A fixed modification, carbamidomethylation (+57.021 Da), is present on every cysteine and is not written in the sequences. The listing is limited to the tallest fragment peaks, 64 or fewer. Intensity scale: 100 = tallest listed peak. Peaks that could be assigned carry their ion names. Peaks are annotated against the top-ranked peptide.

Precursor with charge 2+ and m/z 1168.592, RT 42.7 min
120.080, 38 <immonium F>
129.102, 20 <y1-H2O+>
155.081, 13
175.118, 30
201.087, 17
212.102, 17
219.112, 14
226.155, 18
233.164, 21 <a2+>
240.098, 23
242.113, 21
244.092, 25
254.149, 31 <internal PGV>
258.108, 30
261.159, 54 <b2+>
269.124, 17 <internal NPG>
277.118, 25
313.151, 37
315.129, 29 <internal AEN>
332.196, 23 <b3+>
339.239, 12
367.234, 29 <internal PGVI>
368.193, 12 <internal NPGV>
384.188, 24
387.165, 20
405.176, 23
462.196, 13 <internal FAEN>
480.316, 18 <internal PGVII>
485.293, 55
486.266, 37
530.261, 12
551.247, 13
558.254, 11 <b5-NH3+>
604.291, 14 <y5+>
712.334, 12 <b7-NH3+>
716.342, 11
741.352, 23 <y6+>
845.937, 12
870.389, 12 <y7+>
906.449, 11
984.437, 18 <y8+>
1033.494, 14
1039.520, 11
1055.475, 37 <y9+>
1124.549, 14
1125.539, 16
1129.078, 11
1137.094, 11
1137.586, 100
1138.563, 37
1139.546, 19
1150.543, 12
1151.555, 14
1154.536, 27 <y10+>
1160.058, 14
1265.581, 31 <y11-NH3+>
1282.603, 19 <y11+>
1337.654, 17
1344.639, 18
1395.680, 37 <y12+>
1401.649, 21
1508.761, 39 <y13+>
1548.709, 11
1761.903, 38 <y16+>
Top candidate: LFAENPGVIIQVANEHNDEVK [0.99]
PTMs: none
Chemical formula: C103H162N28O34
Bonds covered: 12 of 20
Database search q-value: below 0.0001
Protein's organism: Prevotella intermedia
Order not fixed by the main ion series: L1-F2, E4-N5, P6-V8, N17-K21

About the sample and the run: Species: Prevotella intermedia ATCC 25611 = DSM 20706. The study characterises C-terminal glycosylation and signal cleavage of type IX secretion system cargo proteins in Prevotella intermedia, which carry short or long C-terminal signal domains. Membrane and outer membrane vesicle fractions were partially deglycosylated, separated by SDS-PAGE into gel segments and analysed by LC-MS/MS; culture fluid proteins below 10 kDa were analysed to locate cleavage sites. Sample conditions: strain: ATCC 25611; medium: brain-heart infusion and tryptic soy broth with hemin, vitamin K and cysteine; time: 24 h growth. Peptides were produced with trypsin as the protease. MS used: Orbitrap Fusion Lumos.